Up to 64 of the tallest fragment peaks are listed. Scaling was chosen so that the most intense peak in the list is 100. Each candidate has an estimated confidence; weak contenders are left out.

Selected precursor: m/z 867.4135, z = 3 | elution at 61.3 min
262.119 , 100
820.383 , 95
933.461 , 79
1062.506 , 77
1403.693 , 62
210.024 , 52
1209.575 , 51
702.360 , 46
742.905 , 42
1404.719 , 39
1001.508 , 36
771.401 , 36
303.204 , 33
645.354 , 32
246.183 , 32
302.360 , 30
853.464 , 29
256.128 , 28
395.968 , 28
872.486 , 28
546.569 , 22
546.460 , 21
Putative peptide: FNAPLEVTEENFFEIC[Carbamidomethyl]DELGVK
Conf.: 90%
Lower-ranked matches: none close
Mods: carbamidomethylation on C16
Elemental formula: C117H174N26O39S
Error: +1.3 ppm
Share of listed intensity explained: 54%
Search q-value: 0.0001
Species: Homo sapiens
Peptide ends: one end was not made by the enzyme
Order not shown by the fragments: F1-N2, A3-V7, T8-E9, E10-F12, C16-L19, V21-K22
Peak assignments: {"246.183": "y_2", "303.204": "y_3", "820.383": "y_7", "933.461": "y_8", "1062.506": "y_9", "1209.575": "y_10", "262.119": "b_2", "771.401": "b_7", "1001.508": "b_9"}

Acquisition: Source organism: Homo sapiens. The proteins had been digested by trypsin.